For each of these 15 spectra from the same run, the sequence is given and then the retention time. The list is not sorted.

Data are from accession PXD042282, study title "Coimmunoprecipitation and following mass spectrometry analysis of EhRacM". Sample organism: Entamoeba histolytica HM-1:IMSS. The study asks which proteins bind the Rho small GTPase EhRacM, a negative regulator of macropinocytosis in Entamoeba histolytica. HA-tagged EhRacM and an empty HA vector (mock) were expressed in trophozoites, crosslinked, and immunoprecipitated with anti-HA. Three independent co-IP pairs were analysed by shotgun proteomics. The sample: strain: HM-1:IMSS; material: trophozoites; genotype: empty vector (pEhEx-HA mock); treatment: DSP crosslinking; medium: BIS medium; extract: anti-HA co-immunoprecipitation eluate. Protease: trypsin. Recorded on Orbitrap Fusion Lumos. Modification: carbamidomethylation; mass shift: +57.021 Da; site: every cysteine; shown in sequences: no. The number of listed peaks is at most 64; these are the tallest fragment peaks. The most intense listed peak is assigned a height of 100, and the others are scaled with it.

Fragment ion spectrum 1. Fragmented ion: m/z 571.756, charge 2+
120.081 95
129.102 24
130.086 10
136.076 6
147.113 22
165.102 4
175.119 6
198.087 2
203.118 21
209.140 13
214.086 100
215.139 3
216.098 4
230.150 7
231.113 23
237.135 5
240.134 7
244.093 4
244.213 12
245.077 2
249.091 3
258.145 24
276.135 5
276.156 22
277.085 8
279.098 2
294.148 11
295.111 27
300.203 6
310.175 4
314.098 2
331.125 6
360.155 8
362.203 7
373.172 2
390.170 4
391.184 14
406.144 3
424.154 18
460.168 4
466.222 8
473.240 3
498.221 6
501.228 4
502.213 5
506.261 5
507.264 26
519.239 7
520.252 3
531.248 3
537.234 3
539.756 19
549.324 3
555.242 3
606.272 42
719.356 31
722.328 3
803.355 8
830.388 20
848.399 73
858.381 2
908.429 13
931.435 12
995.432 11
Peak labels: y1 +K 147.11 | y2 +E 276.16 | y3 +D 391.18 | y4 +Q 519.24 | y5 +S 606.27 | y6 +L 719.36 | y7 +E 848.40 | y8 +M[Oxidation] 995.43 | y8 2+ 498.22 | b2 +FM[Oxidation] 295.11 | b3 +E 424.15 | b4 +L 537.23 | y1-H2O 129.10 | y1-NH3 130.09 | y2-H2O 258.15 | y3-H2O 373.17 | y4-H2O 501.23 | y4-NH3 502.21 | y7-H2O 830.39 | y8-CH4SO 931.44 | y8-CH4SO 2+ 466.22 | b2-CH4SO 231.11 | b3-CH4SO 360.16 | b3-H2O 406.14 | b4-CH4SO 473.24 | b7-CH4SO 803.36 | parent-CH4SO 2+ 539.76 | internal SQ-H2O 198.09 | internal SQ 216.10 | internal QD 244.09 | internal DE 245.08 | internal M[Oxidation]E-CO 249.09 | internal M[Oxidation]E 277.09 | internal SQD 331.13 | internal M[Oxidation]EL 390.17 | internal SQDE 460.17 | F immonium 120.08
Leading candidate: FM[Oxidation]ELSQDEK (confidence 0.99)
Retention time: 34.0 min

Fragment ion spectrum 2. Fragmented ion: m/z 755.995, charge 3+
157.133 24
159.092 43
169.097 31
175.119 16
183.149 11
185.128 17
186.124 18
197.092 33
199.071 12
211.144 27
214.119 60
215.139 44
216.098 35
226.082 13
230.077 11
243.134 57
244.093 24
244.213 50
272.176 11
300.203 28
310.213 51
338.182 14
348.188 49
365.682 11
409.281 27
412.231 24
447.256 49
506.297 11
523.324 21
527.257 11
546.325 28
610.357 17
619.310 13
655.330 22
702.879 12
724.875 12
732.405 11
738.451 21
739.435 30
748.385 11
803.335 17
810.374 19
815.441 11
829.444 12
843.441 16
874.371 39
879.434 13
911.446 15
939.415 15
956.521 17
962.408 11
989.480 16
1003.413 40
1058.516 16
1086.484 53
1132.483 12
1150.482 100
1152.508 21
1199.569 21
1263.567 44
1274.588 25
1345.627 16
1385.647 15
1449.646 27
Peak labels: y3 +HQK 412.23 | y4 +D 527.26 | y6 +M[Oxidation]E 803.34 | y7 +A 874.37 | y9 +FE 1150.48 | y11 +WI 1449.65 | y16 2+ 962.41 | b2 +VN 214.12 | b9 1003.41 | b11 +IF 1263.57 | y7-CH4SO 810.37 | y8-CH4SO 939.42 | y9-CH4SO 1086.48 | y10-CH4SO 1199.57 | y11-CH4SO 1385.65 | b2-NH3 197.09 | a2 186.12 | W immonium 159.09
Leading candidate: VNEDGSSQWIFEAM[Oxidation]EDHQK (confidence 0.99)
Likely co-fragmented peptide: IEIAM[Oxidation]DCAASEFYNEETKK [z=3] - b2 243.13 | y6 748.39 | y7 911.45 | y8 1058.52 | y10 1274.59 | y11 1345.63
Retention time: 58.1 min

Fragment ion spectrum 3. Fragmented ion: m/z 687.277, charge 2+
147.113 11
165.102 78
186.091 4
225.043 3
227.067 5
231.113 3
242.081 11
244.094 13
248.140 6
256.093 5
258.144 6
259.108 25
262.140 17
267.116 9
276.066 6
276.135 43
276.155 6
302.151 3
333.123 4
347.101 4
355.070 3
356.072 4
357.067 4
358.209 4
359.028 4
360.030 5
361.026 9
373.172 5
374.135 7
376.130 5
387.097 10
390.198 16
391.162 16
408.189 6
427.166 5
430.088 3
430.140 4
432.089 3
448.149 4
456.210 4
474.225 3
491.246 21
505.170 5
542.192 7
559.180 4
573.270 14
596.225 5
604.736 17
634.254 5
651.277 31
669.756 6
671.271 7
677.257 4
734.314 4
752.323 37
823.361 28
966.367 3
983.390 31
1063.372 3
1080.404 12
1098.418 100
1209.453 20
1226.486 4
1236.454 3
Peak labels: y1 +K 147.11 | y2 +E 276.16 | y3 +N 390.20 | y4 +T 491.25 | y5 +C 651.28 | y6 +T 752.32 | y7 +A 823.36 | y8 +C 983.39 | y10 +QD 1226.49 | b2 +FQ 276.14 | b3 +D 391.16 | y2-H2O 258.14 | y3-NH3 373.17 | y4-NH3 474.23 | y5-NH3 634.25 | y6-H2O 734.31 | y8-NH3 966.37 | y10-H2O 2+ 604.74 | b2-NH3 259.11 | b3-NH3 374.14 | a2 248.14 | internal QD 244.09 | internal DC 276.07 | internal CAT 333.12 | internal DCA 347.10 | internal CTN 376.13 | internal DCAT 448.15 | internal CTNE 505.17
Leading candidate: FQDCATCTNEK (confidence 0.99)
Retention time: 25.8 min

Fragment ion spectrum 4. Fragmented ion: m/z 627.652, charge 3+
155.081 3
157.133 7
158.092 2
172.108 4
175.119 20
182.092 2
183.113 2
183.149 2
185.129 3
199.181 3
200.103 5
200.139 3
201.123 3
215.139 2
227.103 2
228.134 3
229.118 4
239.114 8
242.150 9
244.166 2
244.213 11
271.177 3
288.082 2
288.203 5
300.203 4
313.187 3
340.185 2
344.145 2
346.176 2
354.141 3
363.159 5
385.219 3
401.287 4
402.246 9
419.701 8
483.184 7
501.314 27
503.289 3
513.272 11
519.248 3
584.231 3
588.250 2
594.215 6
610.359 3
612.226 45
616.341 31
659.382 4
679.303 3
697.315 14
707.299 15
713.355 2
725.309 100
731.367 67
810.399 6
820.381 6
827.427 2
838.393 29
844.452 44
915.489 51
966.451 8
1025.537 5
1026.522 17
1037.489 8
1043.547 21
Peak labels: y1 +R 175.12 | y2 +I 288.20 | y3 +N 402.25 | y4 +V 501.31 | y5 +D 616.34 | y6 +D 731.37 | y7 +L 844.45 | y8 +A 915.49 | y9 +Q 1043.55 | b2 +HT 239.11 | b3 +D 354.14 | b4 +E 483.18 | b5 +E 612.23 | b6 +L 725.31 | b6 2+ 363.16 | b7 +I 838.39 | b7 2+ 419.70 | b8 +Q 966.45 | b9 +A 1037.49 | b9 2+ 519.25 | y1-NH3 158.09 | y2-NH3 271.18 | y3-NH3 385.22 | y6-H2O 713.36 | y7-NH3 827.43 | y9-H2O 1025.54 | y9-NH3 1026.52 | y9-H2O 2+ 513.27 | b5-H2O 594.22 | b6-H2O 707.30 | b7-H2O 820.38 | a5 584.23 | a6 697.32 | a7 810.40 | internal AL-CO 157.13 | internal QA-CO 172.11 | internal AL 185.13 | internal QA 200.10 | internal NI-CO 200.14 | internal LD-CO 201.12 | internal NI 228.13 | internal LD 229.12 | internal IQ 242.15 | internal IQA 313.19 | internal LDD 344.15
Leading candidate: HTDEELIQALDDVNIR (confidence 0.99)
Retention time: 72.3 min

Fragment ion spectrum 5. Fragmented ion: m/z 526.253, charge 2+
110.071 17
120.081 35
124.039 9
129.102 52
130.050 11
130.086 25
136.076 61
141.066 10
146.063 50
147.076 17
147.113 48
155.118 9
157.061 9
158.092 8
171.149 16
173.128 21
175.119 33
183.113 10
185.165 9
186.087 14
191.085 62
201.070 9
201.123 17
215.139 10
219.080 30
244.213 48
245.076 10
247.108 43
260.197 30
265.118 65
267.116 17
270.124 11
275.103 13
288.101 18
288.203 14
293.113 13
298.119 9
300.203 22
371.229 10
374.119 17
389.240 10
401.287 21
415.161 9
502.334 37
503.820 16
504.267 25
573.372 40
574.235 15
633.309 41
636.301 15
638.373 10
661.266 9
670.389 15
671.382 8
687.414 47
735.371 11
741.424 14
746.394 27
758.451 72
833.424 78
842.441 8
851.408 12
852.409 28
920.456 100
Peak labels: y1 +K 147.11 | y2 +I 260.20 | y3 +E 389.24 | y4 +D 504.27 | y5 +E 633.31 | y6 +L 746.39 | y7 +S 833.42 | y8 +S 920.46 | b2 +MS 219.08 | y1-H2O 129.10 | y1-NH3 130.09 | y3-H2O 371.23 | b2-H2O 201.07 | b3-H2O 288.10 | a2 191.09 | internal EDE 374.12
Leading candidate: MSSLEDEIK (confidence 0.99)
Likely co-fragmented peptide: EYANATLLR [z=2] - y1 175.12 | y2 288.20 | b2 293.11 | y3 401.29 | y4 502.33 | y5 573.37 | y6 687.41 | y7 758.45
Retention time: 47.6 min

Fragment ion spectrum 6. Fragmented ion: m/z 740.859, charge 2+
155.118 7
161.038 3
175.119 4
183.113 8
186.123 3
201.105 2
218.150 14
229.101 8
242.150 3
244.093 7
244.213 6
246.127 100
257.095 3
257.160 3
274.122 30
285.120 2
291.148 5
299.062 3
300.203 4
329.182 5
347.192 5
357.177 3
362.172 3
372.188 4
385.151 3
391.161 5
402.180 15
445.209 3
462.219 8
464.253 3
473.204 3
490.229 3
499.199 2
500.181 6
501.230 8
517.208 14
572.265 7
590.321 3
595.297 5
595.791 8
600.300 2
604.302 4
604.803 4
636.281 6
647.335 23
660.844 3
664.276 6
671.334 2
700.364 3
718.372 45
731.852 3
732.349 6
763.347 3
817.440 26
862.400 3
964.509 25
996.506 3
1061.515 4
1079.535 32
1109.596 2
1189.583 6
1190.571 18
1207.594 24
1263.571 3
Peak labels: y2 +AK 218.15 | y3 +E 347.19 | y4 +D 462.22 | y6 +GK 647.34 | y7 +A 718.37 | y8 +V 817.44 | y9 +F 964.51 | y10 +D 1079.54 | y11 +Q 1207.59 | y11 2+ 604.30 | y12 2+ +L 660.84 | b2 +CL 274.12 | b3 +Q 402.18 | b4 +D 517.21 | b5 +F 664.28 | b6 +V 763.35 | b11 1263.57 | y3-H2O 329.18 | y7-H2O 700.36 | y11-H2O 1189.58 | y11-NH3 1190.57 | y11-H2O 2+ 595.30 | y11-NH3 2+ 595.79 | b3-NH3 385.15 | b4-H2O 499.20 | b4-NH3 500.18 | a2 246.13 | a5 636.28 | parent-H2O 2+ 731.85 | parent-NH3 2+ 732.35 | internal GK 186.12 | internal LQ 242.15 | internal QD 244.09 | internal AGK 257.16 | internal LQD 357.18 | internal DFV 362.17 | internal AGKD 372.19 | internal QDF 391.16 | internal QDFV 490.23 | y11 2+ 13C 604.80
Leading candidate: CLQDFVAGKDEAK (confidence 0.99)
Retention time: 45.0 min

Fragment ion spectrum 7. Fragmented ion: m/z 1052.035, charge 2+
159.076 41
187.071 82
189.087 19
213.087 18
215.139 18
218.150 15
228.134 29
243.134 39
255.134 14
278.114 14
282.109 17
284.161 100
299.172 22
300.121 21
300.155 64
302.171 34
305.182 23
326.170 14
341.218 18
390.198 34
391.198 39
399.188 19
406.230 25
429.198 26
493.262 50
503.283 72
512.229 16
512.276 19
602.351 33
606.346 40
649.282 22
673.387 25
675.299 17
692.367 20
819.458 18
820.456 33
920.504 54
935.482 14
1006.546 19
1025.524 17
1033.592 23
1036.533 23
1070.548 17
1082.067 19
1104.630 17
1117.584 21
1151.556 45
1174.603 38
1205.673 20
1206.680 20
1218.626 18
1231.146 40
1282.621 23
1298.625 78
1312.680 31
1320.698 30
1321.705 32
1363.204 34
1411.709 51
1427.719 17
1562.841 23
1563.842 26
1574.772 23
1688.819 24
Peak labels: y3 +NEK 390.20 | y4 +L 503.28 | y5 +V 602.35 | y6 +A 673.39 | y7 +F 820.46 | y8 +D 935.48 | y9 +T 1036.53 | y10 +D 1151.56 | y11 +F 1298.63 | y12 +L 1411.71 | y13 +Y 1574.77 | y14 +N 1688.82 | b2 +ST 189.09 | b3 +L 302.17 | b6 +LNY 692.37 | b3-H2O 284.16 | b5-NH3 512.28 | internal LLN 341.22 | internal LNY 391.20
Leading candidate: STLLNYLFDTDFAVLNEK (confidence 0.99)
Likely co-fragmented peptide: DALETYLNALEEDINKDTAITNVLSTSAK [z=3] - b2 187.07 | y2 218.15 | b3 300.16 | y3 305.18 | y4 406.23 | b4 429.20 | y5 493.26 | y6 606.35 | y8 819.46 | y9 920.50 | y10 1033.59 | y11 1104.63 | y12 1205.67 | y13 1320.70 | y15 1562.84
Retention time: 91.4 min

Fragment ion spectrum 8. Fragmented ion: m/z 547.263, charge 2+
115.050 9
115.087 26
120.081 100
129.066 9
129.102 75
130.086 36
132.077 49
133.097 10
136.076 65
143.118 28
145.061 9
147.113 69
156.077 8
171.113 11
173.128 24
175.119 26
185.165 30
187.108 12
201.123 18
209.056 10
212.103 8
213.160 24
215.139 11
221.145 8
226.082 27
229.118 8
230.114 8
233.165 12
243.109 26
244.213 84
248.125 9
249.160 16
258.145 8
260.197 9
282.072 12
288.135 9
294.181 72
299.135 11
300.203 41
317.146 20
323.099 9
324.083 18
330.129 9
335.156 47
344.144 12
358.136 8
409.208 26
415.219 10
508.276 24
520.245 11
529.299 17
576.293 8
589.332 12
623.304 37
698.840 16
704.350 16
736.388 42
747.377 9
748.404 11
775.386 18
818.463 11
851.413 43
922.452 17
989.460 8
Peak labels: y1 +K 147.11 | y2 +F 294.18 | y3 +D 409.21 | y4 +V 508.28 | y5 +D 623.30 | y6 +L 736.39 | y7 +D 851.41 | b2 +NQ 243.11 | b3 +D 358.14 | y1-H2O 129.10 | y1-NH3 130.09 | b2-NH3 226.08 | internal DVD 330.13 | internal DLD 344.14 | F immonium 120.08
Leading candidate: NQDLDVDFK (confidence 0.99)
Retention time: 50.4 min

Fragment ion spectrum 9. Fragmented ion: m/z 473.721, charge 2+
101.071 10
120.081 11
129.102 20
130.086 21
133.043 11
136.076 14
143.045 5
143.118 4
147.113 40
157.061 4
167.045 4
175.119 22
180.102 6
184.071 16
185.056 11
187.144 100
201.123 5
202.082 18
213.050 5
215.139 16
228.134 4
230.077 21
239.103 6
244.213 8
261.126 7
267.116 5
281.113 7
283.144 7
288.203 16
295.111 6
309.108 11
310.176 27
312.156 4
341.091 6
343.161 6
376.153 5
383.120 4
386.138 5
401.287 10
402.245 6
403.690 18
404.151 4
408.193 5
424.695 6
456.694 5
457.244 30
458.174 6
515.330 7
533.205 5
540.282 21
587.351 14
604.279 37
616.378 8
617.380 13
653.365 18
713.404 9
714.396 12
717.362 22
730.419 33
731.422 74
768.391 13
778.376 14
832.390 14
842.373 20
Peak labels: y1 +K 147.11 | y2 +Y 310.18 | y3 +F 457.24 | y4 +M[Oxidation] 604.28 | y5 +L 717.36 | y6 +D 832.39 | b2 +ND 230.08 | b3 +L 343.16 | y1-H2O 129.10 | y1-NH3 130.09 | y4-CH4SO 540.28 | y5-CH4SO 653.37 | y6-CH4SO 768.39 | b2-NH3 213.05 | a2 202.08 | internal DLM[Oxidation] 376.15 | internal LM[Oxidation]F 408.19 | internal M[Oxidation]FY 458.17 | F immonium 120.08 | Y immonium 136.08
Leading candidate: NDLM[Oxidation]FYK (confidence 0.99)
Likely co-fragmented peptide: TLNTLNLR [z=2] - y1 175.12 | b2 215.14 | y2 288.20 | y3 402.25 | y4 515.33 | y5 616.38 | y6 730.42
Retention time: 48.5 min

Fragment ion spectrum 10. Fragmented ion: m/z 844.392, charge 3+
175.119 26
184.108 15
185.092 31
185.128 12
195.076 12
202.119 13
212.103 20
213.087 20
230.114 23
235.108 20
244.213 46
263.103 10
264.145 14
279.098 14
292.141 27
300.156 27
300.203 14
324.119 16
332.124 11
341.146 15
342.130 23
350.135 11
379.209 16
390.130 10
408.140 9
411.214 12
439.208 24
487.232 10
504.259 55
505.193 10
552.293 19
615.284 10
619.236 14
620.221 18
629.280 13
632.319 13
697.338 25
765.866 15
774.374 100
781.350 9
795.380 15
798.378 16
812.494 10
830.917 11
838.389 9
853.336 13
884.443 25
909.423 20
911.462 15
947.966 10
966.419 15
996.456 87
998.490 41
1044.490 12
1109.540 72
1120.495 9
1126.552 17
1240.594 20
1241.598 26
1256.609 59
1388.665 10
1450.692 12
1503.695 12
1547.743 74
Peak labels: y1 +R 175.12 | y4 +PMT 504.26 | y5 +Q 632.32 | y6 +Y 795.38 | y7 +N 909.42 | y8 +S 996.46 | y9 +I 1109.54 | y10 +F 1256.61 | y11 2+ +H 697.34 | y12 +G 1450.69 | y13 +P 1547.74 | y13 2+ 774.37 | y14 2+ +I 830.92 | y16 2+ +FS 947.97 | b2 +QT 230.11 | y4-NH3 487.23 | y13-NH3 2+ 765.87 | b2-H2O 212.10 | b2-NH3 213.09 | b3-H2O 341.15 | b3-NH3 342.13 | b4-NH3 505.19 | b5-H2O 619.24 | b5-NH3 620.22 | b7-H2O 853.34 | b8-H2O 966.42 | b10-H2O 1120.50 | b11-H2O 2+ 629.28 | a2 202.12 | parent-H2O 3+ 838.39 | internal FS 235.11 | internal DF 263.10 | internal YD 279.10 | internal PGH 292.14 | internal DFS-H2O 332.12 | internal DFS 350.14 | internal EYD-H2O 390.13 | internal EYD 408.14 | internal PGHF 439.21 | internal PGHFI 552.29
Leading candidate: QTEYDFSIPGHFISNYQPMTR (confidence 0.99)
Retention time: 72.6 min

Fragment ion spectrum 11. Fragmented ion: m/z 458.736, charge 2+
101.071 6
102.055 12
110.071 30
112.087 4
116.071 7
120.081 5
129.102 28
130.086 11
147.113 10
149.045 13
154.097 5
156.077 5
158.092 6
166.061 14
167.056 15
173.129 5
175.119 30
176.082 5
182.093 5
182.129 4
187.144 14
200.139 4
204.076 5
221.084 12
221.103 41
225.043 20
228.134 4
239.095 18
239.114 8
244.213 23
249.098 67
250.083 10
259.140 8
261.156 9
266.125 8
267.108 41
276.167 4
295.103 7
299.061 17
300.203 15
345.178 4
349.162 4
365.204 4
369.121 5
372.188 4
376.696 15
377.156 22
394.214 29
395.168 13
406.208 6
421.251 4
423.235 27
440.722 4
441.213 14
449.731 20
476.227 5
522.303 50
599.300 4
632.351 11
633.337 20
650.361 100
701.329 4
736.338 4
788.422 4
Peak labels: y1 +R 175.12 | y2 +T 276.17 | y3 +F 423.24 | y4 +V 522.30 | y5 +Q 650.36 | y6 2+ +H 394.21 | b2 +EH 267.11 | b3 +Q 395.17 | y1-NH3 158.09 | y2-NH3 259.14 | y3-NH3 406.21 | y5-H2O 632.35 | y5-NH3 633.34 | b2-H2O 249.10 | b3-H2O 377.16 | b4-H2O 476.23 | a1 102.06 | a2 239.11 | parent-H2O 2+ 449.73 | internal QV-CO 200.14 | internal QV 228.13 | internal HQ 266.13 | Q immonium 101.07 | H immonium 110.07 | R-NH3 immonium 112.09 | F immonium 120.08
Leading candidate: EHQVFTR (confidence 0.99)
Retention time: 23.1 min

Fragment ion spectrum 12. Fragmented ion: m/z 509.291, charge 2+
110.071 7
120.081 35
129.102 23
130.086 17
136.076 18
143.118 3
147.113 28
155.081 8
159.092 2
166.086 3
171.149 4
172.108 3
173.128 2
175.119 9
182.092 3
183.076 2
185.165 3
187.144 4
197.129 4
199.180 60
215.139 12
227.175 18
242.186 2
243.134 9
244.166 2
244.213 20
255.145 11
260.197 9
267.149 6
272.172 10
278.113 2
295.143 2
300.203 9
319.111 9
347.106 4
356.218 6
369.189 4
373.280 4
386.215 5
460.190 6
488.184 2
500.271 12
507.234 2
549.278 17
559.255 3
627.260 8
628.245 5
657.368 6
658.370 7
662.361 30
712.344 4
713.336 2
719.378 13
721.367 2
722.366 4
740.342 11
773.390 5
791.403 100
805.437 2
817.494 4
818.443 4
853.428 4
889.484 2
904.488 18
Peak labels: y1 +R 175.12 | y2 +P 272.17 | y3 +N 386.22 | y4 +Y 549.28 | y5 +L 662.36 | y6 +E 791.40 | y7 +I 904.49 | b2 +II 227.18 | b3 +E 356.22 | y2-NH3 255.15 | y3-NH3 369.19 | y6-H2O 773.39 | a2 199.18 | internal IE-CO 215.14 | internal IE 243.13 | internal YN 278.11 | Y immonium 136.08
Leading candidate: IIELYNPR (confidence 0.99)
Retention time: 54.2 min

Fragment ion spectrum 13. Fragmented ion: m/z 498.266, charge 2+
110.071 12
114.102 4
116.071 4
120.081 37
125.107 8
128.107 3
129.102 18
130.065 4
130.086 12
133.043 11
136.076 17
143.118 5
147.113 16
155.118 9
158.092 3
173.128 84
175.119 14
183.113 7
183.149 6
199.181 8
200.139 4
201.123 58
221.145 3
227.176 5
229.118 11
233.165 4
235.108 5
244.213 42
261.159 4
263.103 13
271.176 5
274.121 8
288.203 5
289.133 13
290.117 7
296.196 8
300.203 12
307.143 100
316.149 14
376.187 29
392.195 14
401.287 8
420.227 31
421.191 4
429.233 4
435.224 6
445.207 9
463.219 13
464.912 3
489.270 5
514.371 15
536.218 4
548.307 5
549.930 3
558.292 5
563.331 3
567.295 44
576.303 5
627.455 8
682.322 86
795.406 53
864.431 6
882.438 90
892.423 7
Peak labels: y1 +K 147.11 | y2 +C 307.14 | y3 +L 420.23 | y4 +F 567.30 | y5 +D 682.32 | y6 +I 795.41 | y7 +S 882.44 | b2 +LS 201.12 | b4 +ID 429.23 | b5 +F 576.30 | y1-H2O 129.10 | y1-NH3 130.09 | y2-H2O 289.13 | y2-NH3 290.12 | y7-H2O 864.43 | b2-H2O 183.11 | b3-H2O 296.20 | b5-H2O 558.29 | a2 173.13 | a5 548.31 | internal ID 229.12 | internal FL-CO 233.17 | internal DF-CO 235.11 | internal FL 261.16 | internal DF 263.10 | internal LC 274.12 | internal SID 316.15 | internal IDF 376.19 | internal FLC 421.19 | internal SIDF 463.22 | internal IDFL 489.27 | internal DFLC 536.22 | F immonium 120.08 | C(cam) immonium 133.04
Leading candidate: LSIDFLCK (confidence 0.99)
Retention time: 69.3 min

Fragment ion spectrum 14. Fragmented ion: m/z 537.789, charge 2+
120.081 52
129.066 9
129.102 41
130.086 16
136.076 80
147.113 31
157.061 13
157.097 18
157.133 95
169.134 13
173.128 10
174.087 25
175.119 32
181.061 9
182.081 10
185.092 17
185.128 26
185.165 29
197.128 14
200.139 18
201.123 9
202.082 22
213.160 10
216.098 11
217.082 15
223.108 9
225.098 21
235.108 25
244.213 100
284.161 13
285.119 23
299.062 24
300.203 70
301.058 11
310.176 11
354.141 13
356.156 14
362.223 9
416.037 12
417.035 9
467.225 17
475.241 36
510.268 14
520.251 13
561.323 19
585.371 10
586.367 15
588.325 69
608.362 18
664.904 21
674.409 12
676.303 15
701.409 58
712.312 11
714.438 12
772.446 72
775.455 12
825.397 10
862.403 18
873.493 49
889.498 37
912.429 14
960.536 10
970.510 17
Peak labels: y1 +R 175.12 | y3 +WN 475.24 | y4 +I 588.33 | y5 +I 701.41 | y6 +A 772.45 | y7 +T 873.49 | b2 +NS 202.08 | b3-H2O 285.12 | b4-H2O 356.16 | a2 174.09
Leading candidate: NSTAIIWNR (confidence 0.99)
Likely co-fragmented peptide: AINTITEAIK [z=2] - y1 147.11 | b2 185.13 | y5 561.32 | y6 674.41 | y7 775.46 | y8 889.50
Retention time: 51.3 min

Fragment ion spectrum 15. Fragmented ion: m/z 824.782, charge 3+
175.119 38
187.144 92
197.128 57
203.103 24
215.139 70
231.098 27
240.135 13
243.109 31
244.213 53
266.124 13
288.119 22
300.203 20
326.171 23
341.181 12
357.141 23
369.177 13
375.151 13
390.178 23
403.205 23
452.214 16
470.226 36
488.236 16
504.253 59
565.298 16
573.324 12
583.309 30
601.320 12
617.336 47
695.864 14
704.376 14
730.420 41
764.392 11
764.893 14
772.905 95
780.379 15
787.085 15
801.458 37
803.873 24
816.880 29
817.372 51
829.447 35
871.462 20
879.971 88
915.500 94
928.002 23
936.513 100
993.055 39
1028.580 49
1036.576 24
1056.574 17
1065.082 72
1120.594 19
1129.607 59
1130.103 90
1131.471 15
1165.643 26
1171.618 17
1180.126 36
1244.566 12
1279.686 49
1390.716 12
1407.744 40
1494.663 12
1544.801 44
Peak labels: y1 +R 175.12 | y4 +GNG 403.21 | y5 +T 504.25 | y6 +I 617.34 | y7 +L 730.42 | y8 +A 801.46 | y9 +N 915.50 | y10 +L 1028.58 | y11 +H 1165.64 | y12 +N 1279.69 | y13 +Q 1407.74 | y13 2+ 704.38 | y14 +H 1544.80 | y14 2+ 772.91 | y15 2+ +I 829.45 | y16 2+ +T 879.97 | y17 2+ +L 936.51 | y18 2+ +I 993.06 | y19 2+ +S 1036.58 | y20 2+ +G 1065.08 | y21 2+ +E 1129.61 | y22 2+ +T 1180.13 | y22 3+ 787.09 | b2 +IT 215.14 | b5 +EGS 488.24 | b6 +I 601.32 | y13-NH3 1390.72 | y13-NH3 2+ 695.86 | y14-NH3 2+ 764.39 | y16-NH3 2+ 871.46 | y17-NH3 2+ 928.00 | y20-NH3 2+ 1056.57 | y21-H2O 2+ 1120.59 | y22-NH3 2+ 1171.62 | b2-H2O 197.13 | b3-H2O 326.17 | b5-H2O 470.23 | b6-H2O 583.31 | a2 187.14 | a6 573.32 | internal TE-CO 203.10 | internal TE 231.10 | internal QN 243.11 | internal HQ 266.12 | internal TEG 288.12 | internal TEGS 375.15 | y14-NH3 2+ 13C 764.89 | y21 2+ 13C 1130.10
Leading candidate: ITEGSILTIHQNHLNALITGNGR (confidence 0.99)
Retention time: 63.4 min